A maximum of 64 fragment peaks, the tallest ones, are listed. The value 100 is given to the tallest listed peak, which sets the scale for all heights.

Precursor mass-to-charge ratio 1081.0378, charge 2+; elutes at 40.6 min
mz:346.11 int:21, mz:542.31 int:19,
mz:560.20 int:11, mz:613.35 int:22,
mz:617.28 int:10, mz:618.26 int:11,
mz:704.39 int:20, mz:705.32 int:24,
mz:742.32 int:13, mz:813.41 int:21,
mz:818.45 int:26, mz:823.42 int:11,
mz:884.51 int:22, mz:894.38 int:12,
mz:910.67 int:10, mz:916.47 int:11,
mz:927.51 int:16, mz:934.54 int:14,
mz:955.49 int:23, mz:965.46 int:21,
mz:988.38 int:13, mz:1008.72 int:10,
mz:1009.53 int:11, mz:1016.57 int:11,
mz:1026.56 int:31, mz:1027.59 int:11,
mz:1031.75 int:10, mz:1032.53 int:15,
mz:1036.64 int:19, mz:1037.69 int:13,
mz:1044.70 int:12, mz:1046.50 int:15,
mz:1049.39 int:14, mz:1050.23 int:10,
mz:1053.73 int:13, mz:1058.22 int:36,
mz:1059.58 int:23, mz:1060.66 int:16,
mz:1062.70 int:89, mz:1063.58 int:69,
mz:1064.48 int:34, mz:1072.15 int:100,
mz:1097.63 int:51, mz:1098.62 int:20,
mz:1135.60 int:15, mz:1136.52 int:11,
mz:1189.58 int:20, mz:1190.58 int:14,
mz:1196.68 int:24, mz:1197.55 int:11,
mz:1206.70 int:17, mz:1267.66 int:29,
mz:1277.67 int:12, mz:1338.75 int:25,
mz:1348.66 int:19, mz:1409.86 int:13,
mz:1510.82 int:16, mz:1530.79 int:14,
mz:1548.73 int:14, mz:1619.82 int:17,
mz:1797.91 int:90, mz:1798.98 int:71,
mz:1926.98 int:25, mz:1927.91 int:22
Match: HPESEATAAAVAAAAAEAPAAGAR
Confidence: 0.99
PTMs: none | Chemical formula: C90H145N29O33 | Monoisotopic mass: 2160.0560 Da | Error: +2.4 ppm | Intensity explained: 61% | Bonds covered: 15 of 23 | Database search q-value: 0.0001 | Protein: C2H2-type domain-containing protein (CHLRE_03g152150v5, A8J2L0) | Protein positions: 135-158 | Organism: Chlamydomonas reinhardtii | Neutral mass: 2160.061 Da
Annotated peaks: 346.11 [b3-H2O], 542.31 [y6], 613.35 [y7], 705.32 [y17 2+], 742.32 [y8], 813.41 [y9], 823.42 [b8], 884.51 [y10], 894.38 [b9], 955.49 [y11], 965.46 [b10], 1009.53 [y12-NH3], 1026.56 [y12], 1027.59 [y12 isotope], 1046.50 [b11-H2O], 1072.15 [prec-H2O 2+], 1097.63 [y13], 1098.62 [y13 isotope], 1135.60 [b12], 1136.52 [b12 isotope], 1196.68 [y14], 1197.55 [y14 isotope], 1206.70 [b13], 1267.66 [y15], 1277.67 [b14], 1338.75 [y16], 1348.66 [b15], 1409.86 [y17], 1510.82 [y18], 1530.79 [b17-H2O], 1548.73 [b17], 1619.82 [b18], 1797.91 [y21], 1798.98 [y21 isotope], 1926.98 [y22], 1927.91 [y22 isotope]

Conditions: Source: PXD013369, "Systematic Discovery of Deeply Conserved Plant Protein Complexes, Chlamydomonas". Organism: Chlamydomonas reinhardtii. The protein sample was treated with trypsin for digestion. Precursors were fragmented using CID. Fragment m/z values are accurate only to about 0.5.